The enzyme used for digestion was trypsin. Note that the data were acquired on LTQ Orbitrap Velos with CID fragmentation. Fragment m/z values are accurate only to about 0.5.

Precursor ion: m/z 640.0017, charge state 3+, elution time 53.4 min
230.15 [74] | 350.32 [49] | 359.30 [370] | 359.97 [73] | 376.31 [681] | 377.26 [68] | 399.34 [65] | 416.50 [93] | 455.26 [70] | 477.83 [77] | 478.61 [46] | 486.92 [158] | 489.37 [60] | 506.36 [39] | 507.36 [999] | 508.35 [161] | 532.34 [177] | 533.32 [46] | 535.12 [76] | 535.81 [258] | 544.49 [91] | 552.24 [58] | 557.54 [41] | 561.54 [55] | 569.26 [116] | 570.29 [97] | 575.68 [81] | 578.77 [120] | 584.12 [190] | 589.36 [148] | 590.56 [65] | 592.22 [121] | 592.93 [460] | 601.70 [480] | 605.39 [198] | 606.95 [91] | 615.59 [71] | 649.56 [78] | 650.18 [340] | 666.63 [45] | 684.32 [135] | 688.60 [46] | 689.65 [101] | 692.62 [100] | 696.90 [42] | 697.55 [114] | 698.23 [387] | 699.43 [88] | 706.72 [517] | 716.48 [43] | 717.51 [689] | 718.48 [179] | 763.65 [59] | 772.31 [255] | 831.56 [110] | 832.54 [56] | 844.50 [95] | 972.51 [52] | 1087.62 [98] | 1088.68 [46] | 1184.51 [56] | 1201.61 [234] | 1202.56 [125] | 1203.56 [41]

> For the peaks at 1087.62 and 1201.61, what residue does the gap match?
Subtraction gives 113.99, which matches the residue mass of asparagine (N) (114.04).

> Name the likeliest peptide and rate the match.
(+229.16)-MGNTPNQDNPLMK(+229.16)
Confidence: very strong, 99%

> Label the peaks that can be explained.
376.31,y1
507.36,y2
717.51,y4
831.56,y5
416.50,y5++
532.34,b3
844.50,b6
972.51,b7
486.92,b7++
1087.62,b8
544.49,b8++
1201.61,b9
601.70,b9++
650.18,b10++
706.72,b11++
772.31,b12++
489.37,y2-H2O
477.83,b7-H2O++
592.22,b9-H2O++
697.55,b11-H2O++
605.39,a4
359.30,y4++ or y1-NH3
377.26,y1 isotope
508.35,y2 isotope
533.32,b3 isotope
718.48,y4 isotope
832.54,y5 isotope
1088.68,b8 isotope
1202.56,b9 isotope

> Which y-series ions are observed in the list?
y1, y2, y4 and y5.

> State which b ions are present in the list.
b3, b6, b7, b8, b9, b10, b11 and b12.